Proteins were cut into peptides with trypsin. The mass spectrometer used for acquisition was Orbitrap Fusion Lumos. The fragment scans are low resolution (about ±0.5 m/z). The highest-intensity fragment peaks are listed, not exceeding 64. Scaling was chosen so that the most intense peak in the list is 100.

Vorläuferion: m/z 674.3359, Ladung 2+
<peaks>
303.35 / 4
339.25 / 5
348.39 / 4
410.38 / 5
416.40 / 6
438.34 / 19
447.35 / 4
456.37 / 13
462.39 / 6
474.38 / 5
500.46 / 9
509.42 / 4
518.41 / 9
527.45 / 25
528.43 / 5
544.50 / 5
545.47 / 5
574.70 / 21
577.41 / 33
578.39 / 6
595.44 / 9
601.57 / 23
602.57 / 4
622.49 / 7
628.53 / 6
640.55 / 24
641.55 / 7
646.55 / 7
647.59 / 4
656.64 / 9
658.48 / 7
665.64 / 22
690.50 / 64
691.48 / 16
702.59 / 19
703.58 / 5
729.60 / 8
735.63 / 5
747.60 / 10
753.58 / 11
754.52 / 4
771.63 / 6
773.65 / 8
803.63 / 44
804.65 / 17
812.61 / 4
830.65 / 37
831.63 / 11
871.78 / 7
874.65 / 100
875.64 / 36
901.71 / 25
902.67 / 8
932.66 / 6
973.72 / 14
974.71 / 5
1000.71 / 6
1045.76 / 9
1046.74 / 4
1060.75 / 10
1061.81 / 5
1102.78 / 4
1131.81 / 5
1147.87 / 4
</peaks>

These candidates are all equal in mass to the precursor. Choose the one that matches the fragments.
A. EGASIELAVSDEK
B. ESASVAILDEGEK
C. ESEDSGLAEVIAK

Choice B (ESASVAILDEGEK).

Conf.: 0.99
Peak identities: 456.37 [b5-H2O]; 462.39 [y4]; 474.38 [b5]; 527.45 [b6-H2O]; 528.43 [b6-H2O iso1]; 545.47 [b6]; 577.41 [y5]; 578.39 [y5 iso1]; 640.55 [b7-H2O]; 641.55 [b7-H2O iso1]; 658.48 [b7]; 665.64 [precursor-H2O++]; 690.50 [y6]; 691.48 [y6 iso1]; 753.58 [b8-H2O]; 754.52 [b8-H2O iso1]; 771.63 [b8]; 803.63 [y7]; 804.65 [y7 iso1]; 874.65 [y8]; 875.64 [y8 iso1]; 973.72 [y9]; 974.71 [y9 iso1]; 1060.75 [y10]; 1061.81 [y10 iso1]; 1131.81 [y11]